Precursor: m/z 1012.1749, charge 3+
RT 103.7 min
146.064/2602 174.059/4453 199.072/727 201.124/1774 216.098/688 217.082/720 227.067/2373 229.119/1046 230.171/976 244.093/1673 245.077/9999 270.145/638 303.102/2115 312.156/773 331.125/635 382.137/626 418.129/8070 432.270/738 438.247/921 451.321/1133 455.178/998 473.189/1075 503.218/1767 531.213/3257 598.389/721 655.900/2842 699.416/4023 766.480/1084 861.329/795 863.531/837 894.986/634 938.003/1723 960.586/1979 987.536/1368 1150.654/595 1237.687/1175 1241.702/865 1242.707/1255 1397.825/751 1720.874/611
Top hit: [Acetyl]-MEDIDQSSLVSSSTDSPPRPPPAFK[TMTpro]
Est. probability: 99%
Modified residues: acetylation on the N-terminus and a TMTpro tag on K25
Chemical formula: C125[13C]7H209N31[15N]2O46S
Monoisotopic mass: 3033.4926 Da
Bonds covered: 14 of 24
Source protein: Reticulon-4 (Rtn4, Q9JK11)
Location: 1-25
Species: Rattus norvegicus
Order not shown by the fragments: D5-S7, S8-L9, S11-D15, P17-R19, P22-A23
Identified fragments:
a1 146.06
b1 174.06
int. TD-H2O 199.07
int. SL 201.12
int. QS 216.10
int. TD 217.08
int. ED-H2O 227.07
int. DI 229.12
int. DQ 244.09
int. ED 245.08
b2 303.10
int. DQS 331.13
b3 418.13
y5++ 432.27
int. SPPR 438.25
y1 451.32
int. EDID 473.19
a4 503.22
b4 531.21
y2 598.39
y9++ 655.90
y10++ 699.42
y4 766.48
b7 861.33
y5 863.53
y15++ 938.00
y6 960.59
y16++ 987.54
y10 1397.83

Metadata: Species: Rattus norvegicus. Conditions of this sample: material: whole brain. Proteins were proteolysed with trypsin. Fragmentation was carried out by HCD, with Orbitrap Fusion as the instrument.